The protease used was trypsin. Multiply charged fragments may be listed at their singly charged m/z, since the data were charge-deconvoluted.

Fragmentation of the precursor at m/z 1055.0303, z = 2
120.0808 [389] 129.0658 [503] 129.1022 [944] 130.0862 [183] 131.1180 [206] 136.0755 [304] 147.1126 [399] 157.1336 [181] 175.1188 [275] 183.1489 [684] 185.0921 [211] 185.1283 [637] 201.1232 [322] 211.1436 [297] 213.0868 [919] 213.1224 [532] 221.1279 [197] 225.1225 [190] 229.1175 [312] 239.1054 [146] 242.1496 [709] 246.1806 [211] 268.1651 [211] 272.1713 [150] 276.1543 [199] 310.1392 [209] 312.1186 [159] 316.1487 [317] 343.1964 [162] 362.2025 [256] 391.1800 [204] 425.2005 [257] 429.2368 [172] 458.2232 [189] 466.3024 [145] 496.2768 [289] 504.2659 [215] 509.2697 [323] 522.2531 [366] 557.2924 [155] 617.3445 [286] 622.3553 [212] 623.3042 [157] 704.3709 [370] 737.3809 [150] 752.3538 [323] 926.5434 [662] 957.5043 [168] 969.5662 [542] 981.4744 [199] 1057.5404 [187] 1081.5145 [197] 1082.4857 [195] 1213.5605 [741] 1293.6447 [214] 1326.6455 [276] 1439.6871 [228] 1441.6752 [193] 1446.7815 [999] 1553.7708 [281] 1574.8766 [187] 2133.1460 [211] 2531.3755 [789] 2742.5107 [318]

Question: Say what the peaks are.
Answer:
m/z 129.1022: y(1)-H2O
m/z 242.1496: b(2)
m/z 147.1126: y(1)
m/z 120.0808: F immonium
m/z 509.2697: y(5)
m/z 752.3538: y(7)
m/z 362.2025: y(4)
m/z 1439.6871: y(13)
m/z 1081.5145: y(10)
m/z 225.1225: b(2)-NH3
m/z 458.2232: b(4)
m/z 130.0862: y(1)-NH3
m/z 343.1964: b(3)
m/z 557.2924: b(5)

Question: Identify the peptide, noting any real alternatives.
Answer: IQTDVLNLMTEVENFGGTK (confidence 99%)

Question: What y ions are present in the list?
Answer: y1, y4, y5, y7, y10 and y13.

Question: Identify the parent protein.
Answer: BAG domain-containing protein Samui isoform X2 (LOC118264804, A0A9R0CY41, Spodoptera frugiperda), residues 394 to 412; it is shared, with other genes numbering 1.

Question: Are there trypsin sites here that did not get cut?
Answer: Count: 0.